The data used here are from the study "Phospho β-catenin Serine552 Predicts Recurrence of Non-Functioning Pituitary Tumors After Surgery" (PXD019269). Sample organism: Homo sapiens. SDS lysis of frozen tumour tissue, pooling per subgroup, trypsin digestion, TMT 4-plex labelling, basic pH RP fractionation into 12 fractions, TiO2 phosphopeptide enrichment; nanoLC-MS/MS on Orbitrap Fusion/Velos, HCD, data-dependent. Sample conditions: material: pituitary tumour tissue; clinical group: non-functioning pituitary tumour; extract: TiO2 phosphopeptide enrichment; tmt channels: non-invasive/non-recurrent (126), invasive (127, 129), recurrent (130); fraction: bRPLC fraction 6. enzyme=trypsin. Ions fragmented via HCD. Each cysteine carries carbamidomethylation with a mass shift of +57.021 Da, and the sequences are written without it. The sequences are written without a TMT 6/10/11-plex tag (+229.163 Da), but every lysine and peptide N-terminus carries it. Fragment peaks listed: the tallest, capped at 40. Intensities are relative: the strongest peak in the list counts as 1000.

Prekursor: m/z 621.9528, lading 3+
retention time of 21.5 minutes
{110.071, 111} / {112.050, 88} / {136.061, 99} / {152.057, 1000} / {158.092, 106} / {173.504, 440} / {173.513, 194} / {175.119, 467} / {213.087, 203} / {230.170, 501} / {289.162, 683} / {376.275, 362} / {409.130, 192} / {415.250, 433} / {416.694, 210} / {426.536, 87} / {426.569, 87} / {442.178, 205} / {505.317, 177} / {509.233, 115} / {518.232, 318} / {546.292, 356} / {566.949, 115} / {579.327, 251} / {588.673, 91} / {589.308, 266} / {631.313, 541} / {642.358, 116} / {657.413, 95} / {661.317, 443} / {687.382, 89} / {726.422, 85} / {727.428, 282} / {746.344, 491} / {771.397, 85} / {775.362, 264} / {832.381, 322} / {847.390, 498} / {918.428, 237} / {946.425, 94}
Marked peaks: 158.09 y1-17, 175.12 y1, 230.17 whole tag, 289.16 y2, 415.25 b2, 518.23 y4, 546.29 b3, 631.31 y5, 661.32 b4, 746.34 y6, 775.36 b5, 832.38 b6, 847.39 y7, 918.43 y8, 946.43 b7
Top hit: ANMDNGNATDINDNR (99%)
Chemical formula: C69[13C]4H119N24[15N]O30S
Precursor error: -0.8 ppm
Matched intensity: 53%
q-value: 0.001
Source protein: Kinesin heavy chain isoform 5A (KIF5A, Q12840)
Residues: 993-1007
Protein's organism: Homo sapiens
Stretches of unproven order: A1-N2, N12-D13